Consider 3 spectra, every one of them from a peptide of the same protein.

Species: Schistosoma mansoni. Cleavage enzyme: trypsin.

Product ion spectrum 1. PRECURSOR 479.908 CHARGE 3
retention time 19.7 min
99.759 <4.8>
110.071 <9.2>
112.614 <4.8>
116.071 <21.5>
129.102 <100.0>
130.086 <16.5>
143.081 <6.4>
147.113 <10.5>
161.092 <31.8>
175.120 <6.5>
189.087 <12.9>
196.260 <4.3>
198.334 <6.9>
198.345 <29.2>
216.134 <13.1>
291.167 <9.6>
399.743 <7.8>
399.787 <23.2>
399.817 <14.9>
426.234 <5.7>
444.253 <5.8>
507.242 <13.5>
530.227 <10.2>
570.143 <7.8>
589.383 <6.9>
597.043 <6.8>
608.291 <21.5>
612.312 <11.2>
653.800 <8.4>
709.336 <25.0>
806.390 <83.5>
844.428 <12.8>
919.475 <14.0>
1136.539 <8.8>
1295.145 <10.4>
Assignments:
y1 +K	147.113
y3 +GS	291.167
y5 +TD	507.242
y6 +T	608.291
y7 +T	709.336
y8 +P	806.390
y9 +L	919.475
b2 +TS	189.087
y1-H2O	129.102
y1-NH3	130.086
y2-H2O	216.134
a2	161.092
Suggested sequence: TSDSKLPTTTDGSK
ID confidence: 99%

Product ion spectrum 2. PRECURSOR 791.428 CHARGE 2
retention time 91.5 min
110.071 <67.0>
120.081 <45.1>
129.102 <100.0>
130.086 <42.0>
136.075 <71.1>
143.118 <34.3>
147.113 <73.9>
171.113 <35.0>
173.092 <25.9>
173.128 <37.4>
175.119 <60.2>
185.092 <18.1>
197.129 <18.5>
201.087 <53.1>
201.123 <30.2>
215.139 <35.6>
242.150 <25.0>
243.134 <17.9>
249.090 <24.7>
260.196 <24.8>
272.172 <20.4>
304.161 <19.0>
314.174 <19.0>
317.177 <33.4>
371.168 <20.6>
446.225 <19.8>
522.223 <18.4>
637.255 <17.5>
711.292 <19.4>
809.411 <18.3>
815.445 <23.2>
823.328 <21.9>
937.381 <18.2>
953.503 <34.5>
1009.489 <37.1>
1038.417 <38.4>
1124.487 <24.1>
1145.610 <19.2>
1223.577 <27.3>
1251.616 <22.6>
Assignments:
y1 +K	147.113
y2 +L	260.196
y8	953.503
b2 +AE	201.087
b3 +I	314.174
b9	1009.489
b11 +IE	1251.616
y1-H2O	129.102
y1-NH3	130.086
a2	173.092
imm H	110.071
Suggested sequence: AEITTLHDQIEALK
ID confidence: 99%

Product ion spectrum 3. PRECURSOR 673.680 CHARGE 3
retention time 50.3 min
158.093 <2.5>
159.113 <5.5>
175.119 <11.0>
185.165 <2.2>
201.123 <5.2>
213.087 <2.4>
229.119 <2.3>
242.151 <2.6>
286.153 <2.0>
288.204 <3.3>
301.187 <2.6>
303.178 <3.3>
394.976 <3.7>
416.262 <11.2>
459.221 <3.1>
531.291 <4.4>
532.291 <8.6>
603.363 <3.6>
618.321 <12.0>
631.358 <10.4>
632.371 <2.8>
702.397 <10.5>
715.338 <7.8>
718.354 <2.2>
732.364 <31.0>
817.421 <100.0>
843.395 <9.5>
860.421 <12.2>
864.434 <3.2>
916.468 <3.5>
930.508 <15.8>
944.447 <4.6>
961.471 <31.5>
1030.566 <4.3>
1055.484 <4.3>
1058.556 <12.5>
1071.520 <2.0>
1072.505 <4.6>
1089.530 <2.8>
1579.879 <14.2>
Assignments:
y1 +R	175.119
y2 +Q	303.178
y3 +L	416.262
y4 +D	531.291
y5 +S	618.321
y6 +N	732.364
y7 +Q	860.421
y8 +T	961.471
y9 +Q	1089.530
b4	532.291
b5 +V	631.358
b6 +A	702.397
b7 +D	817.421
b8 +L	930.508
b9 +Q	1058.556
y1-NH3	158.093
y2-NH3	286.153
y6-NH3	715.338
y7-NH3	843.395
y8-NH3	944.447
y9-H2O	1071.520
y9-NH3	1072.505
a5	603.363
a9	1030.566
int. DL-CO	201.123
int. DL	229.119
int. LQ	242.151
Suggested sequence: FRDLVADLQTQNSDLQR
ID confidence: 99%

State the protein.
Dynactin subunit 1 (A0A3Q0KPL2).